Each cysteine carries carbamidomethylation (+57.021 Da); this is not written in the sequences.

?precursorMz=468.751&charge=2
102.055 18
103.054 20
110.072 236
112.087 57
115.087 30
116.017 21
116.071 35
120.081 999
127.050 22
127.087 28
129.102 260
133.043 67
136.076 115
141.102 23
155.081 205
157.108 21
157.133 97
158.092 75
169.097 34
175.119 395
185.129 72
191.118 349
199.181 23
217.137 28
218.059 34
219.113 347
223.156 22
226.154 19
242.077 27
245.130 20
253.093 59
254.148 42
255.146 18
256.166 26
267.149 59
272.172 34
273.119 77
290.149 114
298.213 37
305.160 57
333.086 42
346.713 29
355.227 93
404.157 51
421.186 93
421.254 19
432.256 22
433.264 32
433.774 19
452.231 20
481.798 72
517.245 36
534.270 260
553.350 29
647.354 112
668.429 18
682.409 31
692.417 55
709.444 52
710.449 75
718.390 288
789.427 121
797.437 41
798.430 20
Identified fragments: 112.09 is imm. R-NH3, 120.08 is imm. F, 157.11 is y1-H2O, 157.13 is internal-AI-CO, 158.09 is y1-NH3, 175.12 is y1, 185.13 is internal-AI, 191.12 is a2, 217.14 is internal-LM-CO, 219.11 is b2, 245.13 is internal-LM, 256.17 is internal-AAI, 273.12 is y2-NH3, 290.15 is b3, 298.21 is internal-AIL, 404.16 is y3-NH3, 421.19 is y3, 517.25 is y4-NH3, 534.27 is y4, 647.35 is b6, 718.39 is y6, 789.43 is y7
Leading candidate: FAAILMDR
Certainty: 0.99
PTMs: none | Molecular formula: C42H69N11O11S | Intensity explained: 63% | Backbone bonds with an ion: 7 of 7 | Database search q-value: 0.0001 | From protein: Inosine-uridine preferring nucleoside hydrolase (NCU03084, V5IQM2) | Position in protein: 428-435 | Protein's organism: Neurospora crassa | Stretches of unproven order: none

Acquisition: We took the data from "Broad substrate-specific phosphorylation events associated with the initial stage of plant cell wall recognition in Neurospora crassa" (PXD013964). The sample is from Neurospora crassa. Sample conditions: strain: FGSC 2489; genotype: wild type; medium: Vogel's salts, pre-grown on 2% sucrose; treatment: glucomannodextrins; dose: 2 mM; time: 2 minute. Enzymatic digestion was performed using trypsin. The experiment used Q Exactive as its mass spectrometer.